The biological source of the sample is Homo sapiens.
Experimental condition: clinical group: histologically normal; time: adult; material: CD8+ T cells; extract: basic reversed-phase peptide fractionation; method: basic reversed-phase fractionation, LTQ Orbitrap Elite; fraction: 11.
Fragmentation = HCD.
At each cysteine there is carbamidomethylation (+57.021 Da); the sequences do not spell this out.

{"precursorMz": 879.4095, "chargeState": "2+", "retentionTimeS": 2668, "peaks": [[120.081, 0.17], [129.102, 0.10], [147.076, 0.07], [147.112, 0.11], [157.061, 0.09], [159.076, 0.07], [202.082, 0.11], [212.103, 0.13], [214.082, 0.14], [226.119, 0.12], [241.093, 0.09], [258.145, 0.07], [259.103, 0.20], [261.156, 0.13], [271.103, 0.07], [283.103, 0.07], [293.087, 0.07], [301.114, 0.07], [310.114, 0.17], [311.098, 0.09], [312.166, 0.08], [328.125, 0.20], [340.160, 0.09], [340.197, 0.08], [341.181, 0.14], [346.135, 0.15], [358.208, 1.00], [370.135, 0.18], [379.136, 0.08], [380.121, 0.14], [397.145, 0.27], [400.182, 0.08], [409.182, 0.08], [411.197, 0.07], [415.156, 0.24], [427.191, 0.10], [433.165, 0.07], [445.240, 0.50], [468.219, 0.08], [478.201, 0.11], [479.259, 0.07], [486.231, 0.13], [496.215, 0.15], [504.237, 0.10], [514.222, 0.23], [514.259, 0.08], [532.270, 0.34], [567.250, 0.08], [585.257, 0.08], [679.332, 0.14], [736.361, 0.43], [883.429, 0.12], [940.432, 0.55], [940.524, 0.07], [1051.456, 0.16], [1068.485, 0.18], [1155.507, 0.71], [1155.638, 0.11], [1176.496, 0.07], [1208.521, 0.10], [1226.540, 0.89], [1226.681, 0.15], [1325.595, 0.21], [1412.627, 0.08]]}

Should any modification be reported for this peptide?
No, there is none to report.

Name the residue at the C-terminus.
It is lysine (K).

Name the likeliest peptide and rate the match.
1. SSGGGSVASQGFGFSSPNK - 0.99

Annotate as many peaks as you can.
358.208 (y3), 1226.540 (b14), 445.240 (y4), 736.361 (y7), 532.270 (y5), 415.156 (b6-18), 514.222 (b7-18), 259.103 (int SGGG), 328.125 (b5-18), 120.081 (immonium F), 346.135 (b5), 341.181 (y3-17), 214.082 (b3-18), 212.103 (int PN), 261.156 (y2), 883.429 (y8), 202.082 (int SGG), 147.112 (y1), 1208.521 (b14-18), 129.102 (y1-18), 157.061 (b2-18), 585.257 (b8-18), 514.259 (y5-18), 340.197 (y3-18), 433.165 (b6), 271.103 (b4-18), 147.076 (a2), 159.076 (int AS), 258.145 (int SVA)